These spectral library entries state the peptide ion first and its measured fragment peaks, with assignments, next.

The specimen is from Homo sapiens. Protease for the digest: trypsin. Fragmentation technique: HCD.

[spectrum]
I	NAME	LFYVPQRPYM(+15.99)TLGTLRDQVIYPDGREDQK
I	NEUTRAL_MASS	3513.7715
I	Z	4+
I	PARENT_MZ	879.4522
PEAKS
(101.072 m/z, 319) "imm Q"
(110.072 m/z, 631)
(119.050 m/z, 285)
(120.081 m/z, 5988) "imm F"
(129.103 m/z, 1096) "y1-H2O"
(130.087 m/z, 394) "y1-NH3"
(136.076 m/z, 7928) "imm Y"
(147.113 m/z, 530) "y1"
(155.082 m/z, 317)
(159.092 m/z, 269)
(171.113 m/z, 270) "int. LG"
(205.297 m/z, 1029)
(226.119 m/z, 318) "int. PQ"
(233.165 m/z, 7457) "a2"
(235.144 m/z, 1588) "int. YV-CO"
(257.161 m/z, 876) "y2-H2O"
(258.145 m/z, 1332) "y2-NH3"
(261.160 m/z, 9052) "b2"
(263.139 m/z, 574) "int. YV"
(272.172 m/z, 276)
(275.171 m/z, 1031) "y2"
(283.144 m/z, 566) "int. FY-CO"
(311.139 m/z, 939) "int. FY"
(366.686 m/z, 821) "y6++"
(379.202 m/z, 1019)
(382.220 m/z, 429) "int. PQR"
(410.207 m/z, 296) "int. FYV"
(424.223 m/z, 6336) "b3"
(458.200 m/z, 673) "int. DGRE"
(472.725 m/z, 964) "y8++"
(494.306 m/z, 607)
(495.296 m/z, 671) "a4"
(523.292 m/z, 518) "b4"
(554.258 m/z, 659) "y9++"
(580.175 m/z, 298)
(604.269 m/z, 310)
(670.281 m/z, 709) "int. PDGRED"
(732.365 m/z, 2495) "y6"
(749.131 m/z, 582)
(749.380 m/z, 449)
(773.398 m/z, 361)
(847.392 m/z, 265) "y7"
(863.703 m/z, 295)
(885.450 m/z, 260)
(886.960 m/z, 516)
(904.963 m/z, 299)
(906.783 m/z, 861)
(926.434 m/z, 267) "y8-H2O"
(930.007 m/z, 257)
(934.138 m/z, 429)
(943.504 m/z, 784)
(944.445 m/z, 2955) "y8"
(949.803 m/z, 259)
(955.473 m/z, 644)
(966.489 m/z, 278)
(970.835 m/z, 391)
(971.166 m/z, 837)
(976.839 m/z, 3236)
(992.167 m/z, 565)
(992.500 m/z, 1615)
(993.037 m/z, 408)
(995.504 m/z, 654) "y17++"
(998.171 m/z, 10000) "y25+++"
(1009.862 m/z, 818)
(1021.851 m/z, 478)
(1025.036 m/z, 428)
(1025.533 m/z, 765) "b17-H2O++"
(1031.195 m/z, 1791) "y26+++"
(1043.185 m/z, 747)
(1058.879 m/z, 343)
(1059.546 m/z, 1235)
(1064.216 m/z, 1861)
(1074.569 m/z, 381)
(1079.545 m/z, 271)
(1079.877 m/z, 666)
(1080.879 m/z, 1664) "b27+++"
(1085.550 m/z, 4213) "y27+++"
(1099.073 m/z, 682)
(1102.569 m/z, 274) "y19++"
(1107.507 m/z, 1159) "y9"
(1113.242 m/z, 389)
(1113.573 m/z, 1087)
(1130.572 m/z, 259)
(1131.073 m/z, 1024)
(1134.108 m/z, 323)
(1134.558 m/z, 347)
(1134.905 m/z, 1356)
(1148.105 m/z, 685) "b19++"
(1172.645 m/z, 305)
(1173.649 m/z, 383)
(1190.645 m/z, 320)
(1204.644 m/z, 786) "b20++"
(1254.681 m/z, 276)
(1262.139 m/z, 343)
(1274.649 m/z, 302)
(1286.177 m/z, 285) "b21++"
(1286.680 m/z, 530) "b21++ isotope"
(1360.718 m/z, 417)
(1392.219 m/z, 493) "b23++"
(1447.727 m/z, 347) "y12"
Conf.: 0.99

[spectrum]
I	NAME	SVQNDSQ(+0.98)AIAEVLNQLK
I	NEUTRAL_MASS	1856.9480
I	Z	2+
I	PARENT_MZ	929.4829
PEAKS
(101.072 m/z, 3774) "imm Q"
(110.072 m/z, 846)
(120.081 m/z, 919)
(129.066 m/z, 193)
(129.103 m/z, 714) "y1-H2O"
(130.087 m/z, 587) "y1-NH3"
(136.076 m/z, 654)
(147.113 m/z, 1062) "y1"
(159.113 m/z, 5054) "a2"
(166.053 m/z, 305)
(169.098 m/z, 695) "b2-H2O"
(175.119 m/z, 353)
(187.108 m/z, 3411) "b2"
(198.088 m/z, 467)
(199.071 m/z, 646) "int. SQ(+0.98)-H2O"
(201.087 m/z, 473) "int. Q(+0.98)A"
(201.124 m/z, 334)
(204.135 m/z, 374)
(215.114 m/z, 395) "int. QN-CO"
(217.082 m/z, 562) "int. SQ(+0.98)"
(225.098 m/z, 339)
(226.082 m/z, 891)
(228.135 m/z, 701) "int. VQ"
(230.077 m/z, 459) "int. ND"
(243.109 m/z, 2622) "int. QN"
(256.130 m/z, 440)
(260.197 m/z, 1149) "y2"
(268.166 m/z, 320)
(288.119 m/z, 572) "int. SQ(+0.98)A"
(300.156 m/z, 297) "int. AEV"
(315.167 m/z, 2466) "b3"
(317.110 m/z, 346) "int. NDS"
(340.126 m/z, 795)
(341.109 m/z, 986)
(356.194 m/z, 795) "int. LNQ"
(358.136 m/z, 2493) "int. QND"
(370.245 m/z, 559) "y3-H2O"
(371.229 m/z, 575) "y3-NH3"
(388.257 m/z, 961) "y3"
(410.131 m/z, 607)
(427.158 m/z, 353)
(428.142 m/z, 1157)
(429.210 m/z, 415) "b4"
(445.168 m/z, 409) "int. QNDS"
(455.261 m/z, 284) "int. VLNQ"
(484.278 m/z, 325)
(485.273 m/z, 698) "y4-NH3"
(502.299 m/z, 3208) "y4"
(517.190 m/z, 441)
(526.226 m/z, 372) "b5-H2O"
(527.212 m/z, 499) "b5-NH3"
(539.173 m/z, 818)
(544.238 m/z, 1147) "b5"
(556.201 m/z, 333)
(557.183 m/z, 690)
(574.213 m/z, 367)
(596.234 m/z, 477)
(598.358 m/z, 338) "y5-NH3"
(610.213 m/z, 473)
(611.200 m/z, 308)
(614.245 m/z, 405) "b6-NH3"
(615.383 m/z, 3748) "y5"
(628.220 m/z, 1049)
(630.274 m/z, 407)
(645.248 m/z, 478)
(655.341 m/z, 378)
(664.342 m/z, 296)
(714.452 m/z, 3069) "y6"
(724.289 m/z, 445)
(725.277 m/z, 534)
(741.311 m/z, 367)
(742.302 m/z, 598) "b7-H2O"
(756.454 m/z, 373)
(758.416 m/z, 441)
(760.315 m/z, 393) "b7"
(768.427 m/z, 476)
(779.371 m/z, 344)
(796.316 m/z, 538)
(812.494 m/z, 367)
(813.340 m/z, 920) "b8-H2O"
(814.327 m/z, 740) "b8-NH3"
(827.425 m/z, 1439) "y15-H2O++"
(831.349 m/z, 721) "b8"
(843.494 m/z, 2727) "y7"
(878.441 m/z, 602)
(897.513 m/z, 578) "y8-NH3"
(909.409 m/z, 258)
(914.532 m/z, 10000) "y8"
(926.422 m/z, 309) "b9-H2O"
(932.483 m/z, 337)
(1027.617 m/z, 4343) "y9"
(1045.560 m/z, 193)
(1098.654 m/z, 4297) "y10"
(1209.686 m/z, 279) "y11-H2O"
(1227.699 m/z, 1796) "y11"
(1314.732 m/z, 2245) "y12"
(1328.516 m/z, 308)
(1429.754 m/z, 1357) "y13"
(1526.774 m/z, 352) "y14-NH3"
(1543.801 m/z, 1646) "y14"
Conf.: 0.99